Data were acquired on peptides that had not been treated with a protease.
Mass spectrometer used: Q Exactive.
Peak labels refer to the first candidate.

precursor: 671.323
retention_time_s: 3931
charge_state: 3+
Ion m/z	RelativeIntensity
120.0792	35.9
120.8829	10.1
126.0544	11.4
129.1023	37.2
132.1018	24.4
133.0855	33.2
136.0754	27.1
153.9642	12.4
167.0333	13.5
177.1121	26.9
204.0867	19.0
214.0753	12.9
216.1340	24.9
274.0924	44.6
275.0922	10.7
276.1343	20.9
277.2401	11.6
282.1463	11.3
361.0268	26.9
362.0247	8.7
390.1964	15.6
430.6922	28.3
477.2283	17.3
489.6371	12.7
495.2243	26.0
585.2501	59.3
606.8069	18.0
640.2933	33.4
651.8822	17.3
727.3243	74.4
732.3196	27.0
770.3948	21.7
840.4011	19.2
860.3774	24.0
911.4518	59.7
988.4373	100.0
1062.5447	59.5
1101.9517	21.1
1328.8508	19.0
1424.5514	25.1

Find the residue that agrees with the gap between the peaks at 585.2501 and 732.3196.
They sit 147.0695 apart, and that matches phenylalanine (F) (residue mass 147.0684).

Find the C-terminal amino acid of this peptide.
Residue: asparagine (N).

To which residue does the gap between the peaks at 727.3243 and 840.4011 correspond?
The spacing of 113.0768 matches leucine or isoleucine (L/I), whose residue mass is 113.0841.

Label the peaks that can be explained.
  120.0792 F immonium
  136.0754 Y immonium
  216.1340 internal-SK
  276.1343 internal-FQ
  390.1964 y3+
  477.2283 y4+
  585.2501 b6+
  640.2933 y5+
  727.3243 y6+
  732.3196 b7+
  840.4011 y7+
  860.3774 b8+
  911.4518 y8+
  988.4373 b9+

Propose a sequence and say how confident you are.
SPDDAVFQQIALSYSKEN (confidence 99%)

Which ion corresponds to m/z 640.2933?
The signal at m/z 640.2933 corresponds to y5+, namely the last 5 residues (YSKEN), charge 1+.